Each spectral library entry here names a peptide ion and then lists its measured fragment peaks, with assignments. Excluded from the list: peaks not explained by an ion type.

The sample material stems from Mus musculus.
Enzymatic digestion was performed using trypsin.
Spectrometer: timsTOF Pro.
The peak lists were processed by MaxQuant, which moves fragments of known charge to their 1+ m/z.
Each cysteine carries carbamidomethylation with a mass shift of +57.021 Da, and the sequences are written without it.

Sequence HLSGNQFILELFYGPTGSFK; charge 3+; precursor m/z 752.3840
peak(1454.752, 5) "y13-NH3"
peak(1358.679, 5) "y12"
peak(1252.662, 8) "b11"
peak(1245.608, 11) "y11"
peak(1139.590, 11) "b10"
peak(1010.537, 29) "b9"
peak(1003.487, 46) "y9"
peak(897.456, 100) "b8"
peak(856.425, 65) "y8"
peak(784.370, 33) "b7"
peak(693.357, 82) "y7"
peak(637.303, 13) "b6"
peak(636.324, 19) "y6"
peak(626.840, 6) "b11^2"
peak(618.319, 7) "y6-H2O"
peak(539.280, 6) "y5"
peak(521.270, 3) "y5-H2O"
peak(294.180, 4) "y2"
Confidence: high

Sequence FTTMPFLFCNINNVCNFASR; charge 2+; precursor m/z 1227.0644
peak(2453.120, 100) "prec"
peak(2103.956, 10) "y17"
peak(1972.918, 24) "y16"
peak(1955.885, 3) "b16-H2O"
peak(1615.705, 1) "y13"
peak(1468.641, 3) "y12"
peak(1372.637, 1) "b11"
peak(1194.569, 1) "y10"
peak(1103.006, 2) "y18^2"
peak(1081.482, 6) "y9"
peak(967.479, 3) "b8-H2O"
peak(853.402, 2) "y7"
peak(838.415, 6) "b7"
peak(820.404, 4) "b7-H2O"
peak(754.326, 8) "y6"
peak(725.328, 1) "b6"
peak(594.297, 2) "y5"
peak(505.283, 1) "int(PFLF)"
peak(481.207, 1) "b4"
peak(480.251, 2) "y4"
peak(463.194, 1) "b4-H2O"
peak(453.213, 2) "a4"
peak(332.159, 4) "b3-H2O"
Confidence: high